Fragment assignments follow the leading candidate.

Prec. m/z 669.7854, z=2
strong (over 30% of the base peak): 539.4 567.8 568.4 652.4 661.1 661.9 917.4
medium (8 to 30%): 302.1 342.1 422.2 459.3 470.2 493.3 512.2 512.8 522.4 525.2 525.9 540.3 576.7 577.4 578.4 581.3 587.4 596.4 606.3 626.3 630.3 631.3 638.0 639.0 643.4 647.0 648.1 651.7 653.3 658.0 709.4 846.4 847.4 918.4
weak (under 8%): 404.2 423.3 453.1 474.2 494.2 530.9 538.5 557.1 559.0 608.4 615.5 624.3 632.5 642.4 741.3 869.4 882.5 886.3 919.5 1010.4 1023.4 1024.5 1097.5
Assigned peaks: 422.2 y3 +C[Carbamidomethyl]GW; 493.3 y4 +A; 630.3 y5 +H; 886.3 y7 +QQ; 1023.4 y8 +H; 512.2 y8++; 576.7 y9++ +E; 626.3 y10++ +V; 453.1 b4; 581.3 b5 +Q; 709.4 b6 +Q; 846.4 b7 +H; 917.4 b8 +A; 459.3 b8++; 539.4 b9++ +C[Carbamidomethyl]; 404.2 y3-H2O; 741.3 y6-NH3; 869.4 y7-NH3; 567.8 b10++ or y9-H2O++; 661.1 p-H2O++; 847.4 b7 isotope; 918.4 b8 isotope; 1024.5 y8 isotope
Suggested sequence: SVEHQQHAC[Carbamidomethyl]GW (0.99)
Modifications: carbamidomethylation on C9
Elemental formula: C56H79N19O18S
Theoretical neutral mass: 1337.5571 Da
Mass error: -0.7 ppm
Specificity: one end was not made by the enzyme
Order not shown by the fragments: G10-W11

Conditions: Conditions of this sample: run type: standard; material: synthetic tryptic peptide pool. Measured on Orbitrap Fusion ETD (CID). The fragment scans are low resolution (about ±0.5 m/z). Material: synthetic peptides.